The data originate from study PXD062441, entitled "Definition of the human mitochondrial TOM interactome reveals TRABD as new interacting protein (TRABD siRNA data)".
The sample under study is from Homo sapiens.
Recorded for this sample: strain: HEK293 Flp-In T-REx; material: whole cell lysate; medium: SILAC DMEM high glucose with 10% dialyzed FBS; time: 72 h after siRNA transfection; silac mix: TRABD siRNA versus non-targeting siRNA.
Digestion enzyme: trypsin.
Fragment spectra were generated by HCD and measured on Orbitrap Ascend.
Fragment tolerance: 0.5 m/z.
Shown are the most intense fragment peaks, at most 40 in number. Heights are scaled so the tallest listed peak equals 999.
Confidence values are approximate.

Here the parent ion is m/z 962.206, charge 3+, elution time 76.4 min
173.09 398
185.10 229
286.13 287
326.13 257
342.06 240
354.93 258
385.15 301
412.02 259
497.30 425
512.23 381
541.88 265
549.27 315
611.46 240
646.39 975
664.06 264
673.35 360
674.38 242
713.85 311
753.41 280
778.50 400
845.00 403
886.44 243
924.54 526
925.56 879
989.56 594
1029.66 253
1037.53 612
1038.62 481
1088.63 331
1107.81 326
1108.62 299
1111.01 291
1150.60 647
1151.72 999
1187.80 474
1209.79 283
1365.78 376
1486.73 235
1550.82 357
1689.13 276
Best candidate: TALLDAAGVASLLTTAEVVVTEIPK(+8)EEK(+8) [fairly high, 90%]
Modified residues: a heavy SILAC label on K25 and a heavy SILAC label on K28; Intensity explained: 40%; Protein: 60 kDa heat shock protein, mitochondrial (HSPD1, P10809); Protein's organism: Homo sapiens; Observed mass: 2883.596 Da; Order not shown by the fragments: T1-A2, L4-A6, A7-V9, A10-L13, A16-V18, T21-I23, K25-E27
Peak annotations: 173.09 [b2+] | 286.13 [b3+] | 549.27 [y4+] | 646.39 [y5+] | 845.00 [y15++] | 989.56 [y8+] | 1037.53 [y19++] | 1088.63 [y9+] | 1111.01 [b23-H2O++] | 1150.60 [y22++] | 1187.80 [y10+] | 1365.78 [b27++] | 1486.73 [y13+] | 1689.13 [y15+]